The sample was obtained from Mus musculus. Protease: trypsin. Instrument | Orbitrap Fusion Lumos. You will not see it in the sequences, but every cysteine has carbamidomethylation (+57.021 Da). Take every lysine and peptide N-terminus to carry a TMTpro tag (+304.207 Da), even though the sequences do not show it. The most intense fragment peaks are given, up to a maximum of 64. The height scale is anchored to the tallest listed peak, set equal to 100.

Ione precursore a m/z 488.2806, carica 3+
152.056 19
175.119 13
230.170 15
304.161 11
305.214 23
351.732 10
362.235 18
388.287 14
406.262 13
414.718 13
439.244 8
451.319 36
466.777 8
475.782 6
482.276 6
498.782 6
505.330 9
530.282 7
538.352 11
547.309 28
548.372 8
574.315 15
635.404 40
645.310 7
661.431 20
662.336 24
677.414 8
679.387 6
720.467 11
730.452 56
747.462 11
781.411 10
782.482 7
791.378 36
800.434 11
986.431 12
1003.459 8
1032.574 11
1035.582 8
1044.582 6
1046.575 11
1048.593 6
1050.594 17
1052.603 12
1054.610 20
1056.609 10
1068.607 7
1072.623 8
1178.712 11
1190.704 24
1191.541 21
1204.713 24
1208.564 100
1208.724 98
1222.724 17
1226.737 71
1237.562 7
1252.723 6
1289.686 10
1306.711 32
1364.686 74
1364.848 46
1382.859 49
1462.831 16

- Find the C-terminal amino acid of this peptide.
  Lysine [K].

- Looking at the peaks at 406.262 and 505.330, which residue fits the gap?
  Here the gap is 99.068, a match for valine (V) with its residue mass of 99.068.

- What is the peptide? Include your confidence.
  1) TVRS[+79.9663]PSK [99%]

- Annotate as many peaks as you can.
  - b4-H3PO4, 730.452
- y3, 635.404
- y1, 451.319
- cleaved tag, 305.214
- b3, 661.431
- prec, 1462.831
- b1, 406.262
- b4(2+), 414.718
- y2, 538.352
- b2, 505.330
- prec-H2O(3+), 482.276

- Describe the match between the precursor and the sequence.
  The theoretical m/z is 488.2807, which gives an error of -0.1 ppm.

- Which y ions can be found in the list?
  y1, y2 and y3.

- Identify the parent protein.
  Zinc finger protein 40 (Hivep1, Q03172), residues 229 to 235.

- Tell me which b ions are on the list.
  b1, b2, b3 and b4.